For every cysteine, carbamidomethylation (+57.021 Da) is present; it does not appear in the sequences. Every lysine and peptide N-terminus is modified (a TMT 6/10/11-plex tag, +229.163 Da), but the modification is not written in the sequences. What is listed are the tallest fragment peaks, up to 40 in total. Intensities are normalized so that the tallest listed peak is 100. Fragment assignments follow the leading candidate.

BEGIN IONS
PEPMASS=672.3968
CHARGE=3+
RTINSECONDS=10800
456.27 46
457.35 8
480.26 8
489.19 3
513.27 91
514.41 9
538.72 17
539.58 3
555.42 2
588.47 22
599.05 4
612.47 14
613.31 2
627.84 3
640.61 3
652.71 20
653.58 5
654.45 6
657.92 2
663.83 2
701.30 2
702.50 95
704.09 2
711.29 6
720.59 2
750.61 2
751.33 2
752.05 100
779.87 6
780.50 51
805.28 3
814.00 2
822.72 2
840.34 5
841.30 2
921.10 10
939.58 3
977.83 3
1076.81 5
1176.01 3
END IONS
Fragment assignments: 456.27 y4; 457.35 y4+i; 513.27 y5; 514.41 y5+i; 538.72 b8^2; 555.42 y11^2; 588.47 b9^2; 612.47 y6; 613.31 y6+i; 652.71 b10^2; 702.50 b11^2; 711.29 y7; 752.05 b12^2; 780.50 b13^2; 840.34 y8; 841.30 y8+i; 921.10 b16^2; 939.58 y9
Peptide call: IYDALTAVVEVVGPAIR (prob. 0.99)
PTMs: only the fixed ones
Molecular formula: C90[13C]4H156N21[15N]O26
Calculated mass: 2014.1666 Da
Precursor error: +1.0 ppm
Bond coverage: 8 of 16
Protein: Importin subunit beta-2 (PAPYR_4614, A0ABQ8UJC2)
Protein positions: 592-608
Organism: Paratrimastix pyriformis
Measured neutral mass: 2014.169 Da
Stretches of unproven order: I1-T6, A7-V8, P14-I16

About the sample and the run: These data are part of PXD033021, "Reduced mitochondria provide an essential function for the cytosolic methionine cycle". Source species: Paratrimastix pyriformis. Sample details: material: cells; tmt channels: differential centrifugation subcellular fractions (LOPIT). The protease used was trypsin. Instrument: Orbitrap Fusion (fragmentation by CID). Fragment m/z values are accurate only to about 0.5.